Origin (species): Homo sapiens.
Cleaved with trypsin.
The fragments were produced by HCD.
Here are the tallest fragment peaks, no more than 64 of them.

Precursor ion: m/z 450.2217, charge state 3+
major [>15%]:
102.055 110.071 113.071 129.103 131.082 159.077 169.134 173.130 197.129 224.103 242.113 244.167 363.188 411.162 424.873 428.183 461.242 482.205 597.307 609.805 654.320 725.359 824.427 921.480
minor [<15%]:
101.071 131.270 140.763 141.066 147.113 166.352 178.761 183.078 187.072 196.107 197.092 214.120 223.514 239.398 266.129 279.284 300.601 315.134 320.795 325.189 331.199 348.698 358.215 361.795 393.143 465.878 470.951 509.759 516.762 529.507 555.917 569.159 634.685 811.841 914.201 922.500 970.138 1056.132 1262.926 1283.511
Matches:
* [Acetyl]-AQGEPVAGHESPK: 0.99
Modified residues: acetylation on the N-terminus | Monoisotopic mass: 1347.6419 Da | Mass error: +1.0 ppm | Measured neutral mass: 1347.643 Da
Fragment ions: 147.113 [y1]; 244.167 [y2]; 331.199 [y3]; 597.307 [y5]; 654.320 [y6]; 725.359 [y7]; 363.188 [y7(2+)]; 824.427 [y8]; 921.480 [y9]; 461.242 [y9(2+)]; 242.113 [b2]; 428.183 [b4]; 129.103 [y1-18]; 516.762 [y10-18(2+)]; 224.103 [b2-18]; 214.120 [a2]; 159.077 [internal GE-28]; 169.134 [internal PV-28]; 187.072 [internal GE]; 197.129 [internal PV]; 325.189 [internal PVAG]; 411.162 [internal GHES]; 101.071 [immonium Q]; 102.055 [immonium E]; 110.071 [immonium H]